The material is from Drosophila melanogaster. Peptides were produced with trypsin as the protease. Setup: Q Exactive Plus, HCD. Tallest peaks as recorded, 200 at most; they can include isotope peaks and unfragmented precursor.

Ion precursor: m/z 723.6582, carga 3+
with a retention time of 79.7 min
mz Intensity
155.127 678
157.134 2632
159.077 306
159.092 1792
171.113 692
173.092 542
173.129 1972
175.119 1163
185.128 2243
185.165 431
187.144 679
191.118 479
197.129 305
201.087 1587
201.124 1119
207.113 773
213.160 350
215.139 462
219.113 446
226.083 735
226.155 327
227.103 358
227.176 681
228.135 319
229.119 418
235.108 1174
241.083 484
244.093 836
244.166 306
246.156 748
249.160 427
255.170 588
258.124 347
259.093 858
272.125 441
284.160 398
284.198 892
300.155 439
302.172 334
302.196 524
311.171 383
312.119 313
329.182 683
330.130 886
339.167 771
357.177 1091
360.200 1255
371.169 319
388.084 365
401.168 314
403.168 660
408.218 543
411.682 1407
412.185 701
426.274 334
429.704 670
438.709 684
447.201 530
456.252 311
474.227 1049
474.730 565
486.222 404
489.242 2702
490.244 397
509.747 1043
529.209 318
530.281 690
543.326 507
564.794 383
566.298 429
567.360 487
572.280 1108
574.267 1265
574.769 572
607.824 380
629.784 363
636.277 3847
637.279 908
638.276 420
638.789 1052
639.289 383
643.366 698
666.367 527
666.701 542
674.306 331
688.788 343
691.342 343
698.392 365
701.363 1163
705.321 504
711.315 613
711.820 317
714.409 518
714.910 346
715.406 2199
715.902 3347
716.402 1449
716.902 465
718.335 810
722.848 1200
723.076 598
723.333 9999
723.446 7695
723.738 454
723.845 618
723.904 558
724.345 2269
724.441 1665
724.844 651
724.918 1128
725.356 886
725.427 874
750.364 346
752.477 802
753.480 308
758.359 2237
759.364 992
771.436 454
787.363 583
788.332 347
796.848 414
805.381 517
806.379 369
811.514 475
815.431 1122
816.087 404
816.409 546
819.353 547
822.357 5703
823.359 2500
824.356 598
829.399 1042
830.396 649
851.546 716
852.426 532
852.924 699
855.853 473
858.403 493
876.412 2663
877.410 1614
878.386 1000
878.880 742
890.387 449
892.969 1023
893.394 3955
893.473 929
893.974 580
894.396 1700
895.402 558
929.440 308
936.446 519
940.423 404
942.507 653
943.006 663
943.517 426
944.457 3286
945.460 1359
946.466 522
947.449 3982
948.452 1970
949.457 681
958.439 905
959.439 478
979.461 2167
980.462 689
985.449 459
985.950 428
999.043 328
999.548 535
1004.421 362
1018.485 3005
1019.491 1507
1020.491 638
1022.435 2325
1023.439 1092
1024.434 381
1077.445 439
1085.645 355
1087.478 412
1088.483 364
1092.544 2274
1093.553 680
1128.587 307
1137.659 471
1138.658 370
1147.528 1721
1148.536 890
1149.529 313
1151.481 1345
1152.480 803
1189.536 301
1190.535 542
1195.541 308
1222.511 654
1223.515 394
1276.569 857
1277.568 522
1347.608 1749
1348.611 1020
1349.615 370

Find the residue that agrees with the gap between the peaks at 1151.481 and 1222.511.
The gap comes to 71.030. The residue that fits is alanine (A), residue mass 71.037.

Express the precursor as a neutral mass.
The m/z less the proton mass (1.00728), all multiplied by 3, is 2167.953 Da.

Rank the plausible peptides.
KPESFESAAAEEAWM[Oxidation]ENAR 99%

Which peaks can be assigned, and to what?
175.119 y1; 246.156 y2; 360.200 y3; 489.242 y4; 636.277 y5; 822.357 y6; 411.682 y6²⁺; 893.394 y7; 447.201 y7²⁺; 1022.435 y8; 1151.481 y9; 1222.511 y10; 226.155 b2; 718.335 b6; 805.381 b7; 876.412 b8; 438.709 b8²⁺; 947.449 b9; 474.227 b9²⁺; 1018.485 b10; 509.747 b10²⁺; 1147.528 b11; 574.267 b11²⁺; 1276.569 b12; 638.789 b12²⁺; 1347.608 b13; 674.306 b13²⁺; 572.280 y5-CH4SO; 758.359 y6-CH4SO; 403.168 y6-NH3²⁺; 829.399 y7-CH4SO; 958.439 y8-CH4SO; 1004.421 y8-H2O; 1087.478 y9-CH4SO; 855.853 y15-NH3²⁺; 787.363 b7-H2O; 858.403 b8-H2O; 429.704 b8-H2O²⁺; 929.440 b9-H2O; 629.784 b12-H2O²⁺; 159.077 int SA; 173.092 int AE-CO; 201.087 int AE; 207.113 int SF-CO; 226.083 int EN-H2O; 227.103 int PE; 235.108 int SF; 241.083 int EE-H2O; 244.093 int EN; 258.124 int AW; 259.093 int EE; 272.125 int AAE; 312.119 int AEE-H2O; 330.130 int AEE; 401.168 int AAEE; 159.092 Imm-W; 412.185 y6²⁺ 13C; 474.730 b9²⁺ 13C; 490.244 y4 13C; 574.769 b11²⁺ 13C; 637.279 y5 13C; 639.289 b12²⁺ 13C; 759.364 y6-CH4SO 13C; 806.379 b7 13C; 823.359 y6 13C; 824.356 y6 13C2; 830.396 y7-CH4SO 13C; 877.410 b8 13C; 894.396 y7 13C; 895.402 y7 13C2; 948.452 b9 13C; 949.457 b9 13C2; 959.439 y8-CH4SO 13C; 1019.491 b10 13C; 1020.491 b10 13C2; 1023.439 y8 13C; 1024.434 y8 13C2; 1088.483 y9-CH4SO 13C; 1148.536 b11 13C; 1149.529 b11 13C2; 1152.480 y9 13C; 1223.515 y10 13C; 1277.568 b12 13C; 1348.611 b13 13C; 1349.615 b13 13C2

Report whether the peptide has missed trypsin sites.
No missed cleavages.

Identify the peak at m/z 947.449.
Ion b9 is the peak at m/z 947.449: the first 9 residues (KPESFESAA), charge 1+.